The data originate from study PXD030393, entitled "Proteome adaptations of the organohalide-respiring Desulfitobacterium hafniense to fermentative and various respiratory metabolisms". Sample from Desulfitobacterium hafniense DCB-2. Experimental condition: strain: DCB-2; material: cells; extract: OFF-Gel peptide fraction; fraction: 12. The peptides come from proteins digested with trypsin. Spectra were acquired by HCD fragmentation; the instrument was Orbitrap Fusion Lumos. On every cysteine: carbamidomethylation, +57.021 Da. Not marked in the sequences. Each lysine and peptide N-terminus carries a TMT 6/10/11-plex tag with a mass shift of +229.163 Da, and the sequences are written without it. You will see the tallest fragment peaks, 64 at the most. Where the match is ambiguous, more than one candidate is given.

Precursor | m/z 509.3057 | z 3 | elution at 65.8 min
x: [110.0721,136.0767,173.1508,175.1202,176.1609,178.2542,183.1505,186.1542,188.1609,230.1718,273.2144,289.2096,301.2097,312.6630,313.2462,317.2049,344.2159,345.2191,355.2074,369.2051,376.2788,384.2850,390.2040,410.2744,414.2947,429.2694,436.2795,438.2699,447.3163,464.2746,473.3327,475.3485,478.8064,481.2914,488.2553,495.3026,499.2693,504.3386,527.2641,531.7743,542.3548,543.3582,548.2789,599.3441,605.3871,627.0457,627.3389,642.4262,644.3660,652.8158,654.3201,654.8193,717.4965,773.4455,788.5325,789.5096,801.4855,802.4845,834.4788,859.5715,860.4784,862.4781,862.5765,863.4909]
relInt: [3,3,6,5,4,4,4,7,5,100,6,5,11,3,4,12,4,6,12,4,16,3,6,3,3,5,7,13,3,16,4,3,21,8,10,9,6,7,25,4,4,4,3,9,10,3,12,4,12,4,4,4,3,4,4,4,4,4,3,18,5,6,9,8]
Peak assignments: 376.2788 is y1 +K; 447.3163 is y2 +A; 504.3386 is y3 +G; 605.3871 is y4 +T; 789.5096 is y6 +AI; 390.2040 is b1 +C; 527.2641 is b2 +H; 312.6630 is b3++ +P; 369.2051 is b4++ +L; 499.2693 is a2; 110.0721 is imm. H; 230.1718 is whole tag
First choice: CHPLAITGAK
Est. probability: 0.99
Alternatives: none close
Mods: only the fixed ones | Elemental formula: C62[13C]8H118N16[15N]2O17S | Monoisotopic mass: 1524.8852 Da | Explained intensity: 36% | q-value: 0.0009 | Organism: Desulfitobacterium hafniense | Observed mass: 1524.895 Da | Peptide ends: one end was not made by the enzyme | Order not fixed by the main ion series: A5-I6